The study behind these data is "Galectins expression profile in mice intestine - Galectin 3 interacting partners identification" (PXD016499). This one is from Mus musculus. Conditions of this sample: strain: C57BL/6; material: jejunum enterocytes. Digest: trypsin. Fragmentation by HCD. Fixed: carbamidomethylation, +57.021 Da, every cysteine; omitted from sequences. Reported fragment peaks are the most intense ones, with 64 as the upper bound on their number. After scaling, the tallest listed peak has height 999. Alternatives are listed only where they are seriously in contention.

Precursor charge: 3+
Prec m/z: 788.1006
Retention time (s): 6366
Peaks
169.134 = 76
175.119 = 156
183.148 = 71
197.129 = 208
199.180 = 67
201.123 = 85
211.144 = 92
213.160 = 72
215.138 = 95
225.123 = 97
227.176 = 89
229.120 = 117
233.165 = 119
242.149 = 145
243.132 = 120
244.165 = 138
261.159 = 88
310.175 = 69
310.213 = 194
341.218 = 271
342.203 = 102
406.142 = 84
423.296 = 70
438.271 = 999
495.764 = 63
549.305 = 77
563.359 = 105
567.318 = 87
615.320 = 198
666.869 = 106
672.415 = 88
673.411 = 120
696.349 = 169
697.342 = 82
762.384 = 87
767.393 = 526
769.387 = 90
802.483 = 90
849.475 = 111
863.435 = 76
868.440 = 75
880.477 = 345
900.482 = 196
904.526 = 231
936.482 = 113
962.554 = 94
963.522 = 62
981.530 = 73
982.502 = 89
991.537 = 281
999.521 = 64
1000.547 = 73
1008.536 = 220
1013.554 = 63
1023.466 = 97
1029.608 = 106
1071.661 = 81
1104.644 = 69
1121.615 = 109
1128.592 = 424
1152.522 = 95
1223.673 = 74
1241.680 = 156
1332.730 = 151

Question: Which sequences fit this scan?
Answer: FLGPDGSLLLDLLQLAEEPPPK (prob. 99%)

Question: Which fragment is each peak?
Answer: 438.271 y4 | 767.393 y7 | 1128.592 b11 | 880.477 y8 | 341.218 y3 | 1008.536 y9 | 900.482 b9 | 696.349 y6 | 1241.680 b12 | 242.149 LQ internal | 244.165 y2 | 233.165 a2 | 229.120 LD internal | 1121.615 y10 | 342.203 LLD internal | 769.387 b8-H2O | 227.176 LL internal | 261.159 b2 | 567.318 y5 | 201.123 SL internal | 549.305 y5-H2O | 1223.673 b12-H2O | 199.180 LL-CO internal | 495.764 y9-H2O²⁺